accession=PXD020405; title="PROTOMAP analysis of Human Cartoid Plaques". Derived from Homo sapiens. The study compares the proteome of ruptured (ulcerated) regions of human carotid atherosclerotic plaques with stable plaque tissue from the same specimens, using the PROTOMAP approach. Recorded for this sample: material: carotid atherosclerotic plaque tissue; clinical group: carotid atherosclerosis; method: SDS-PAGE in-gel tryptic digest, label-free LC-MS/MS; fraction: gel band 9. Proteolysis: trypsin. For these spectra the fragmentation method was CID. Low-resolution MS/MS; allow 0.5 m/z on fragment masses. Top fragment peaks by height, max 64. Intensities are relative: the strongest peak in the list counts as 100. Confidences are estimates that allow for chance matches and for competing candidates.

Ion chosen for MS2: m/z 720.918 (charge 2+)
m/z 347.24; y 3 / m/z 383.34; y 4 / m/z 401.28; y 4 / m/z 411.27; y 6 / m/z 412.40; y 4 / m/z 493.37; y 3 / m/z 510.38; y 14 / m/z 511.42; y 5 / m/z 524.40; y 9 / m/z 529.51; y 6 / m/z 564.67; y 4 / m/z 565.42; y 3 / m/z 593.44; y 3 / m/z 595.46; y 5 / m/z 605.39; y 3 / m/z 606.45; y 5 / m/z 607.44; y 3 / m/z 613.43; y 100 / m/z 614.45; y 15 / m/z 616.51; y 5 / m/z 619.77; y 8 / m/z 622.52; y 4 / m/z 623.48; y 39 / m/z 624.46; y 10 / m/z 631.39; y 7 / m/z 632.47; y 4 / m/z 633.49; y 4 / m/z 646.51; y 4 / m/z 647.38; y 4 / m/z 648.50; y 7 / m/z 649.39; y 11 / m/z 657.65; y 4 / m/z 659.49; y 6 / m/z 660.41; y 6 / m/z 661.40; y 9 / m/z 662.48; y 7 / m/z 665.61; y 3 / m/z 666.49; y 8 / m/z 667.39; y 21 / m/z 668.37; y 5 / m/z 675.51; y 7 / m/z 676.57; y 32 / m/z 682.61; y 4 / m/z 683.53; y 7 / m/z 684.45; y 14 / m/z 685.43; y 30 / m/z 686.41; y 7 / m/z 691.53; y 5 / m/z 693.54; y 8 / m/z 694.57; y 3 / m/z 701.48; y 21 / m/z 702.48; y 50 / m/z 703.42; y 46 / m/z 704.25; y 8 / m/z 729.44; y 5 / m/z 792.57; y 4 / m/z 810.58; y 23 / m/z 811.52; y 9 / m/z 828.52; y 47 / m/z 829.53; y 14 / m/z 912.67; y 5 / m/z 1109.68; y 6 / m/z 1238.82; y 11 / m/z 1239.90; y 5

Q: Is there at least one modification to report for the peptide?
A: Nope.

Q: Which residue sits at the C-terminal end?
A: Residue: alanine (A).

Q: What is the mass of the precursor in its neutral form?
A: The value is 1439.821 Da, the product of (m/z − 1.00728) and 2.

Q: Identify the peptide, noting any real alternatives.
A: ISSIQSIVPALEIA - 0.99

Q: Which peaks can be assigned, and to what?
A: y6+ = 613.43 | b8+ = 828.52 | b8-H2O+ = 810.58 | a7+ = 701.48 | y6+ iso1 = 614.45 | b8+ iso1 = 829.53 | b12+ = 1238.82 | b11+ = 1109.68 | b5+ = 529.51 | b6+ = 616.51 | y9+ = 912.67 | b7+ = 729.44 | b12+ iso1 = 1239.90 | y6-H2O+ = 595.46 | b4+ = 401.28 | b4-H2O+ = 383.34

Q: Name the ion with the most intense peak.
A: At m/z 613.43: y6+, corresponding to the last 6 residues (PALEIA), charge 1+.

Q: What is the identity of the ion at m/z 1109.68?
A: The ion at m/z 1109.68 is b11+, corresponding to the first 11 residues (ISSIQSIVPAL), charge 1+.